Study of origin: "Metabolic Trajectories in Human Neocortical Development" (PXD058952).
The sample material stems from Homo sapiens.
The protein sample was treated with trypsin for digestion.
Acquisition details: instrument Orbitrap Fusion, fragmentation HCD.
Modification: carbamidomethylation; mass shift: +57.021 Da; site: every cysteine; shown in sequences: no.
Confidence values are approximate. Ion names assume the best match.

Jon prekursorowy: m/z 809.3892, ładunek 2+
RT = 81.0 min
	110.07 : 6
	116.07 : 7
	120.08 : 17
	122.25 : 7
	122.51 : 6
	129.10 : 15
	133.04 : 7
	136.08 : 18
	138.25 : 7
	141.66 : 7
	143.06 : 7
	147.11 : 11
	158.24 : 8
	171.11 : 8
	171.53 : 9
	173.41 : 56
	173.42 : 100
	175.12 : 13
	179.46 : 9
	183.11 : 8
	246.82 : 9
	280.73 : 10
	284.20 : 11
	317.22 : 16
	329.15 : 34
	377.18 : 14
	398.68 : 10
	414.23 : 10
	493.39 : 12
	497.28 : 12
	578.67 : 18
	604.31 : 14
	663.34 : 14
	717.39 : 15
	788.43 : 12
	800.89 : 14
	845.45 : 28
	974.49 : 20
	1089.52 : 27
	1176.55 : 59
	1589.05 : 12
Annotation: y11 (1176.55) | b3 (329.15) | y8 (845.45) | y10 (1089.52) | y9 (974.49) | y6 (717.39) | y3 (377.18) | y5 (604.31) | y1 (175.12) | y7 (788.43)
Likeliest peptide: VDNLSDEGALNISDR (confident, 99%)
Calculated monoisotopic mass: 1616.7642 Da | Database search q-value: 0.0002 | Protein: Protein transport protein Sec24A (SEC24A, O95486) | Organism: Homo sapiens